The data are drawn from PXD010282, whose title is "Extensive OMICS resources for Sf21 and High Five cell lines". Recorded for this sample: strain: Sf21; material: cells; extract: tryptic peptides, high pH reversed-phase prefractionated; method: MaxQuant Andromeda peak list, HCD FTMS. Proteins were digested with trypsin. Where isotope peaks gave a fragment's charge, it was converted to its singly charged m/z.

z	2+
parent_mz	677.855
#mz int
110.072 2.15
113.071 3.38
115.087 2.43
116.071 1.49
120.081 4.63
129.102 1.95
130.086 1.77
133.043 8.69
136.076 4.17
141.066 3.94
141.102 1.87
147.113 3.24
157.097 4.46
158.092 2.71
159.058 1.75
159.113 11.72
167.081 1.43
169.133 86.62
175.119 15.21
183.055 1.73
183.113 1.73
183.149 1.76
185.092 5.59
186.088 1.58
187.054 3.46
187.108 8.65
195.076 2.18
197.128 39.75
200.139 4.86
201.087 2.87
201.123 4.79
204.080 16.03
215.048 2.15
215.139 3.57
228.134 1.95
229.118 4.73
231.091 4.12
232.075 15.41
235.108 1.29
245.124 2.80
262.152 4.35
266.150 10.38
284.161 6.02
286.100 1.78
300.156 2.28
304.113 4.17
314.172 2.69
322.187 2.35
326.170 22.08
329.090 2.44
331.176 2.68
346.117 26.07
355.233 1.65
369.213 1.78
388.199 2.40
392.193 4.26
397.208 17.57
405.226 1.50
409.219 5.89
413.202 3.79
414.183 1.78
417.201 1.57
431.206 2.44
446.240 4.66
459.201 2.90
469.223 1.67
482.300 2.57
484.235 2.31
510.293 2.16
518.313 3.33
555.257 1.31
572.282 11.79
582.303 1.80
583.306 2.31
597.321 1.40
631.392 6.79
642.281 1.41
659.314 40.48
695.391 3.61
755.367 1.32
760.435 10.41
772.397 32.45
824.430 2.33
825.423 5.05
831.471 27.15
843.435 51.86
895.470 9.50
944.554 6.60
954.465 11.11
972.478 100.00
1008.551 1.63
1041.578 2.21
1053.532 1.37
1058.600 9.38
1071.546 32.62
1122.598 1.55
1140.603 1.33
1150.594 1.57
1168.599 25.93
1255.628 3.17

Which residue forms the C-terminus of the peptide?
Arginine, R.

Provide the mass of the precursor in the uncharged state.
That works out to 1353.695 Da: (m/z − 1.00728) × 2.

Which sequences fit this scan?
VSPVEALSYFSR
Match probability: 99%

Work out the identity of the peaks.
immonium F at 120.081, immonium Y at 136.076, internal SP-CO at 157.097, y1-NH3 at 158.092, a2 at 159.113, internal SP-H2O at 167.081, internal PV-CO at 169.133, y1 at 175.119, internal LS-H2O at 183.113, internal SP at 185.092, b2 at 187.108, internal PV at 197.128, internal EA at 201.087, internal LS at 201.123, internal VE at 229.118, internal FS at 235.108, y2-NH3 at 245.124, y2 at 262.152, b3-H2O at 266.150, b3 at 284.161, internal VEA at 300.156, internal EAL at 314.172, internal PVE at 326.170, y3-NH3 at 392.193, internal PVEA at 397.208, y3 at 409.219, internal SPVE at 413.202, internal PVEAL at 510.293, y4-NH3 at 555.257, y4 at 572.282, b6 at 583.306, internal PVEALS at 597.321, y5-NH3 at 642.281, y5 at 659.314, y6-NH3 at 755.367, y6 at 772.397, y7-H2O at 825.423, y7 at 843.435, y8-H2O at 954.465, y8 at 972.478, y9-H2O at 1053.532, y9 at 1071.546, y10-H2O at 1150.594, y10 at 1168.599, y11 at 1255.628